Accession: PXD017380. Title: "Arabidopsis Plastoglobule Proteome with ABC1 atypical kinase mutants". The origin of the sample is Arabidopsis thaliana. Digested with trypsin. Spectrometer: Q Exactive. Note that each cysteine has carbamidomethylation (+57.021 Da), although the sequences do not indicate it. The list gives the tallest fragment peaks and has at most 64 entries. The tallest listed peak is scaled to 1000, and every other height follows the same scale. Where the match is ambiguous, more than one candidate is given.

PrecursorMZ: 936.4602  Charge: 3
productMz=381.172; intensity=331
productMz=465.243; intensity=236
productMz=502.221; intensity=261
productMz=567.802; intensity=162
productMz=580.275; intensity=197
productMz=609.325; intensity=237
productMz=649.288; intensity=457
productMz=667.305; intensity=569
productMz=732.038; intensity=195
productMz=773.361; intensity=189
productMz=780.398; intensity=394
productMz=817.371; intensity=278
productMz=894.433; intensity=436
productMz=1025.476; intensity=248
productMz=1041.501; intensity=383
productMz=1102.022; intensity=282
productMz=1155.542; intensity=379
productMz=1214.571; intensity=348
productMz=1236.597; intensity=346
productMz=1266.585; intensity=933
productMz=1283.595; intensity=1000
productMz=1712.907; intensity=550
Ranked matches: {"SDLGEFPAPDPSVLVQNFNISDFNGK": 0.90}
Modified residues: none
Theoretical neutral mass: 2806.3450 Da
Precursor error: +4.9 ppm
Matched intensity: 68%
Neutral mass: 2806.359 Da
Residues whose order the peaks leave open: S1-E5, P7-A8, P9-V15, F23-K26
Fragment matches:
465.243,y4
502.221,b5
580.275,y5
609.325,internal PDPSVL
649.288,b6
667.305,y6
780.398,y7
817.371,b8
894.433,y8
1041.501,y9
1155.542,y10
1266.585,y11-NH3
1283.595,y11